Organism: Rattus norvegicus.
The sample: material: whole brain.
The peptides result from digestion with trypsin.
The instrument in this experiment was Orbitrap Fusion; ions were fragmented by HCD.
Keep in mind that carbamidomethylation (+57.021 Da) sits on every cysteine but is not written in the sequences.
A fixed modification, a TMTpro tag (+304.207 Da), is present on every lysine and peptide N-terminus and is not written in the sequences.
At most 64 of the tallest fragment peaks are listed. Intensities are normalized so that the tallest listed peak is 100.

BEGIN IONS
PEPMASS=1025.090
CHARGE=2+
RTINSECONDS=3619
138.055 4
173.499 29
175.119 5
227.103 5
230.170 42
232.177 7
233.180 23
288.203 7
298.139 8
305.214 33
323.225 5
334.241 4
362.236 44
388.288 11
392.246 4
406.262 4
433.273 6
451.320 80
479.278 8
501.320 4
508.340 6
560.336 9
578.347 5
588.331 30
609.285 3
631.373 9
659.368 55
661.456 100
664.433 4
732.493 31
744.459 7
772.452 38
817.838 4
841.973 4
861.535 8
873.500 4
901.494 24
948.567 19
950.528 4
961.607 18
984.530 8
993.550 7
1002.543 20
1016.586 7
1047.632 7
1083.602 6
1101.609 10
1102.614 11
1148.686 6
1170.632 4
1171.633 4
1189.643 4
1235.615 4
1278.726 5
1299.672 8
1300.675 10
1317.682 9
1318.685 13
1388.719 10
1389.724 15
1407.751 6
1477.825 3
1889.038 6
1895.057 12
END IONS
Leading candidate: GPEAIETVSEAPLK
Conf.: 0.99
Theoretical neutral mass: 2048.1651 Da; Protein match: Nuclear receptor co-repressor 2 (Ncor2, A0A0G2JU91); Protein positions: 884-897; Observed mass: 2048.165 Da; Order taken from the database: P2-E3, P12-L13
Annotation:
227.103 → int(PE)
298.139 → int(PEA)
305.214 → whole tag
334.241 → a(1)
362.236 → b(1)
451.320 → y(1)
560.336 → a(3)
588.331 → b(3)
631.373 → a(4)
659.368 → b(4)
661.456 → y(3)
732.493 → y(4)
744.459 → a(5)
772.452 → b(5)
861.535 → y(5)
873.500 → a(6)
901.494 → b(6)
948.567 → y(6)
984.530 → b(7)-H2O
1002.543 → b(7)
1047.632 → y(7)
1083.602 → b(8)-H2O
1101.609 → b(8)
1102.614 → b(8) 13C
1148.686 → y(8)
1170.632 → b(9)-H2O
1171.633 → b(9)-H2O 13C
1299.672 → b(10)-H2O
1300.675 → b(10)-H2O 13C
1317.682 → b(10)
1318.685 → b(10) 13C
1388.719 → b(11)
1389.724 → b(11) 13C